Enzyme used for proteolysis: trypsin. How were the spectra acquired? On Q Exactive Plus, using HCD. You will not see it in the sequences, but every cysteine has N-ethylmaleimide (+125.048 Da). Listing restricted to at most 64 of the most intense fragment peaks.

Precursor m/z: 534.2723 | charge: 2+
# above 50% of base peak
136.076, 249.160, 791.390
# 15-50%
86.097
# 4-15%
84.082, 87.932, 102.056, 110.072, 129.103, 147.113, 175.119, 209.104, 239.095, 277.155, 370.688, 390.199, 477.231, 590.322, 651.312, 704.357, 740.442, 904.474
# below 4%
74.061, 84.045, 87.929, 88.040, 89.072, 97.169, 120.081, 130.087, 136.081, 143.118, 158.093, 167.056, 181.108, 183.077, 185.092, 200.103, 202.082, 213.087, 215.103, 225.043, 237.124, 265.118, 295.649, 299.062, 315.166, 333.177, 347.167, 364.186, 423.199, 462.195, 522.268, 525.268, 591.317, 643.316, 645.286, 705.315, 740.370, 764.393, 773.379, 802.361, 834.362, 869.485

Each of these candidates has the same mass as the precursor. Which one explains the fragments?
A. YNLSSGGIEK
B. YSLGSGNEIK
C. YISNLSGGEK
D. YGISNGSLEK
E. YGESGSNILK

Answer: C
b and y ions with a match: 3 for A, 4 for B, 10 for C, 2 for D and 2 for E.

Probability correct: 99%
Ions assigned: 249.16 -> a2, 791.39 -> y8, 136.08 -> Imm-Y, 86.10 -> Imm-L/I, 277.16 -> b2, 477.23 -> y5, 129.10 -> y1-H2O, 904.47 -> y9, 390.20 -> y4, 84.08 -> Imm-K-NH3, 102.06 -> Imm-E, 704.36 -> y7, 147.11 -> y1, 84.05 -> Imm-E-H2O, 773.38 -> y8-H2O, 525.27 -> parent-H2O++, 130.09 -> y1-NH3, 202.08 -> SN internal, 333.18 -> y3, 315.17 -> y3-H2O, 591.32 -> b5, 364.19 -> b3
Probably mixed in: HAVDVEIEDKDGDR [z=3] - 175.12 -> y1, 209.10 -> b2, 347.17 -> y3, 423.20 -> b4, 462.20 -> y4, 522.27 -> b5, 651.31 -> b6, 705.32 -> y6, 764.39 -> b7, 834.36 -> y7